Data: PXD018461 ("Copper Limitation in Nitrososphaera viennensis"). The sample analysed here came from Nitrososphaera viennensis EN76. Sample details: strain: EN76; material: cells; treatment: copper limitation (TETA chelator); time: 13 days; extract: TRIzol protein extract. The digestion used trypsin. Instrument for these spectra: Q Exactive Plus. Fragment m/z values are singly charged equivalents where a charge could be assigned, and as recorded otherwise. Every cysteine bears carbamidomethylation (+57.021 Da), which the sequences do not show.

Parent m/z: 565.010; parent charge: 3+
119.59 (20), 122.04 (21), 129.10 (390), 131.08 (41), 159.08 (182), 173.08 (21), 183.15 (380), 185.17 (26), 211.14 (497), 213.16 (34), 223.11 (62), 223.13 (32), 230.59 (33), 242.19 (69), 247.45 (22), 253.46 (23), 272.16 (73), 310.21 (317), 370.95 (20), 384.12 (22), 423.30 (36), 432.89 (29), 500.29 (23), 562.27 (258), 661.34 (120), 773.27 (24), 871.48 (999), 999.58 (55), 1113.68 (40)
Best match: TGLPLVLKPIVGSWGR
Estimated confidence: high, 90%
Modified residues: none
Monoisotopic mass: 1692.0087 Da
Explained intensity: 80%
Bonds covered: 6 of 15
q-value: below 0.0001
Protein's organism: Nitrososphaera viennensis
Fragment ions:
119.59 20 ?
122.04 21 ?
129.10 390 ?
131.08 41 a2
159.08 182 b2
173.08 21 ?
183.15 380 int(LP-CO)
185.17 26 int(LV-CO)
211.14 497 int(LP)
213.16 34 int(LV)
223.11 62 ?
223.13 32 ?
230.59 33 ?
242.19 69 int(LK)
247.45 22 ?
253.46 23 ?
272.16 73 b3
310.21 317 int(PLV)
370.95 20 ?
384.12 22 ?
423.30 36 int(LPLV)
432.89 29 ?
500.29 23 y9^2+
562.27 258 y5
661.34 120 y6
773.27 24 ?
871.48 999 y8
999.58 55 y9
1113.68 40 ?